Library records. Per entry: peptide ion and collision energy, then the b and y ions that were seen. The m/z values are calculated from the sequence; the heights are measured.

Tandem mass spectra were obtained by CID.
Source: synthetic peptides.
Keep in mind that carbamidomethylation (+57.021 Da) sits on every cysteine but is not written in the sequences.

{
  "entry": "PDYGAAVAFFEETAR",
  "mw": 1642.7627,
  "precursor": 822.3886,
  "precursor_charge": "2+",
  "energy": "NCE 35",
  "mz": [347.204,376.150,433.172,450.217,476.246,485.735,504.209,535.269,570.788,575.246,605.289,606.306,634.817,674.314,716.349,745.352,752.357,773.862,892.420,899.426,970.463,1039.488,1069.531,1140.568,1168.531,1211.605,1268.627,1297.573,1398.621,1431.690],
  "intensity": [40,70,40,40,140,60,100,20,30,250,140,40,40,330,70,240,280,60,110,579,999,80,549,380,120,90,120,30,20,60],
  "ann": ["y3","b3","b4","y7^2","y4","y8^2","b5","y9^2","y10^2","b6","y5","y11^2","y12^2","b7","y13^2","b8","y6","y14^2","b9","y7","y8","b10","y9","y10","b11","y11","y12","b12","b13","y13"]
}

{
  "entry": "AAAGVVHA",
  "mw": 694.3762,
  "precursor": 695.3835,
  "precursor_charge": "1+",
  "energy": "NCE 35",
  "mz": [227.114,271.140,326.182,370.208,425.251,469.277,482.272,553.309,606.336,624.346],
  "intensity": [270,30,240,140,20,200,100,200,999,80],
  "ann": ["y2","b4","y3","b5","y4","b6","y5","y6","b7","y7"]
}

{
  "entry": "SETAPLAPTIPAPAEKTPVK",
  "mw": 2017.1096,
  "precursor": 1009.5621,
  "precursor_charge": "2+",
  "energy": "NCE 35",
  "mz": [343.234,444.282,572.377,575.845,599.304,626.369,670.341,674.895,701.419,710.414,815.482,851.001,868.441,869.509,901.525,936.509,966.046,981.525,1037.599,1149.615,1150.683,1251.731,1348.783,1419.821,1532.905,1629.957,1675.890],
  "intensity": [20,10,20,40,30,10,100,90,10,40,450,70,10,80,80,20,10,100,539,10,40,30,999,100,10,60,20],
  "ann": ["y3","y4","y5","y11^2","b6","y12^2","b7","y13^2","y6","y14^2","y16^2","y17^2","b9","y8","y18^2","b19^2","y19^2","b10","y10","b12","y11","y12","y13","y14","y15","y16","b17"]
}

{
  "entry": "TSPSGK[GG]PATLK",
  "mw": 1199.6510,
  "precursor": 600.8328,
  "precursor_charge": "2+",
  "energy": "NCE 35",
  "mz": [506.793,529.334,550.309,672.331,828.494,915.526,1012.579],
  "intensity": [999,50,20,20,20,10,20],
  "ann": ["y9^2","y5","y10^2","b6","y7","y8","y9"]
}

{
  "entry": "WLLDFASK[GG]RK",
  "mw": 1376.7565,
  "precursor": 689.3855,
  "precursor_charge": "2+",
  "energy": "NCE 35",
  "mz": [300.171,303.214,352.214,413.255,425.748,483.262,528.282,539.804,545.352,596.346,616.333,632.384,675.350,703.421,746.387,833.419,850.489,965.516,1075.557,1078.600,1191.684,1231.658],
  "intensity": [300,30,10,80,240,160,230,999,110,350,70,500,80,360,30,40,789,500,20,509,20,50],
  "ann": ["b2","y2","y5^2","b3","y6^2","y7^2","b4","y8^2","y3","y9^2","b9^2","y4","b5","y5","b6","b7","y6","y7","b8","y8","y9","b9"]
}

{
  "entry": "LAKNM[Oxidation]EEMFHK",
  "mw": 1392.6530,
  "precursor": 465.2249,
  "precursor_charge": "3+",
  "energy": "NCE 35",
  "mz": [147.113,157.115,185.128,281.644,284.172,287.655,346.165,352.176,410.687,416.697,427.266,431.240,482.217,484.204,541.226,555.752,562.281,574.302,605.273,624.281,640.792,691.323,703.344,820.366,832.387,1081.444],
  "intensity": [33,110,132,55,44,33,55,55,22,165,99,121,33,11,143,11,263,22,867,230,999,143,66,22,44,22],
  "ann": ["y1","b3^2","b2","y4^2","y2","b5^2","y5^2","b6^2","y6^2","b7^2","b4","y3","b8^2","y7^2","y8^2","b9^2","y4","b5","y9^2","b10^2","y10^2","y5","b6","y6","b7","y8"]
}

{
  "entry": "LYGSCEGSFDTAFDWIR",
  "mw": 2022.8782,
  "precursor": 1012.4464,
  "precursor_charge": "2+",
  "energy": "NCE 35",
  "mz": [288.203,334.176,421.208,474.282,581.239,585.783,589.309,710.281,722.331,736.378,767.303,802.346,807.415,845.862,854.335,874.373,908.462,955.904,1001.403,1023.489,1116.430,1170.558,1217.478,1257.590,1288.515,1314.611,1435.583,1443.654,1550.610,1603.685,1690.717,1736.690,1747.738,1849.774],
  "intensity": [10,20,20,440,30,10,480,80,10,669,50,130,460,80,90,410,639,310,60,679,290,649,110,340,130,999,130,420,220,220,60,60,150,110],
  "ann": ["y2","b3","b4","y3","b5","y9^2","y4","b6","y12^2","y5","b7","y13^2","y6","y14^2","b8","y15^2","y7","y16^2","b9","y8","b10","y9","b11","y10","b12","y11","b13","y12","b14","y13","y14","b15","y15","b16"]
}

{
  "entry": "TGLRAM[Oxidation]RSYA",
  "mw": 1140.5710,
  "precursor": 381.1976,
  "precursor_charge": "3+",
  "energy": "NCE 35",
  "mz": [159.076,357.666,435.716,445.237,492.258,496.251,499.299,520.769,526.769],
  "intensity": [70,20,130,10,939,20,10,999,130],
  "ann": ["b2","y6^2","y7^2","b8^2","y8^2","y4","b5","y9^2","b9^2"]
}

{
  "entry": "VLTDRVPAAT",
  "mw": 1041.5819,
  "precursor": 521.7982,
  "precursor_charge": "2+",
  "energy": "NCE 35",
  "mz": [191.103,213.160,262.140,314.207,359.193,391.232,415.722,426.751,429.234,458.261,462.269,472.264,585.336,614.362,684.404,729.389,781.457,830.437,852.494,923.531,943.521],
  "intensity": [40,130,20,30,460,40,50,60,20,60,999,100,60,30,639,60,20,539,170,180,10],
  "ann": ["y2","b2","y3","b3","y4","b7^2","y8^2","b8^2","b4","y5","b9^2","y9^2","b5","y6","b6","y7","b7","y8","b8","b9","y9"]
}

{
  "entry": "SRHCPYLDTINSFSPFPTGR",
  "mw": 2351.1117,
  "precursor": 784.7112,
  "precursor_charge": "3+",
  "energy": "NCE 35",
  "mz": [232.140,244.140,271.119,289.158,319.645,333.188,337.685,381.199,401.177,430.241,454.735,457.719,498.251,515.232,541.230,555.272,565.756,577.309,611.814,622.298,638.283,662.338,674.362,679.320,719.852,722.836,761.394,776.394,796.370,801.346,839.886,857.925,888.412,906.452,908.462,914.430,961.946,986.467,995.495,1010.473,1029.457,1054.997,1060.997,1089.507,1109.537,1130.505,1133.047,1222.621,1243.589,1323.669,1357.632,1438.696,1444.664,1591.732,1678.764],
  "intensity": [20,40,10,30,20,40,60,120,100,330,30,170,60,280,170,60,310,90,60,579,100,140,969,619,110,509,879,240,320,120,999,40,60,120,300,120,250,30,230,90,100,130,40,100,549,60,30,50,90,70,40,50,10,30,10],
  "ann": ["y2","b2","b4^2","y5^2","b5^2","y3","y6^2","b3","b6^2","y4","y8^2","b7^2","y9^2","b8^2","b4","y10^2","b9^2","y5","y11^2","b10^2","b5","y12^2","y6","b11^2","y13^2","b12^2","y7","y14^2","b13^2","b6","b14^2","y15^2","b15^2","y16^2","y8","b7","b16^2","y17^2","y9","b17^2","b8","y18^2","b18^2","b19^2","y10","b9","y19^2","y11","b10","y12","b11","y13","b12","b13","b14"]
}

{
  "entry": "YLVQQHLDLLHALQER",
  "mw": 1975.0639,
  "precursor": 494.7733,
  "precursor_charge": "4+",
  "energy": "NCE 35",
  "mz": [277.155,377.204,454.251,477.930,534.290,545.304,555.801,567.313,604.343,605.008,616.341,672.873,736.902],
  "intensity": [80,40,20,10,60,20,20,999,10,260,30,10,20],
  "ann": ["b2","y6^2","b11^3","b12^3","y13^3","y4","b9^2","y14^3","y10^2","y15^3","y5","y11^2","y12^2"]
}

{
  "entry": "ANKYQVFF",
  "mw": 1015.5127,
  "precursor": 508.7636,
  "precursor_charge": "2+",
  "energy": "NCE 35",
  "mz": [166.086,186.087,313.155,314.182,352.690,412.223,426.224,473.245,477.246,540.282,605.304,703.345,704.373,831.440,851.441],
  "intensity": [669,93,999,762,62,711,927,21,165,72,299,124,803,62,371],
  "ann": ["y1","b2","y2","b3","b6^2","y3","b7^2","y7^2","b4","y4","b5","y5","b6","y6","b7"]
}

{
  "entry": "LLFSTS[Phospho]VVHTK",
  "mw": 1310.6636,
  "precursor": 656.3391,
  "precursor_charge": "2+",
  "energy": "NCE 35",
  "mz": [227.175,248.160,374.244,375.681,385.219,426.205,461.276,469.721,484.288,532.762,543.255,562.324,583.356,599.797,729.322,750.355,828.390,851.402,927.459,938.434,1064.518,1085.503,1165.565],
  "intensity": [200,100,150,20,220,40,100,80,240,30,999,240,130,220,10,200,30,110,60,310,110,360,60],
  "ann": ["b2","y2","b3","y6^2","y3","y7^2","b4","y8^2","y4","b9^2","y9^2","b5","y5","y10^2","b6","y6","b7","y7","b8","y8","b9","y9","b10"]
}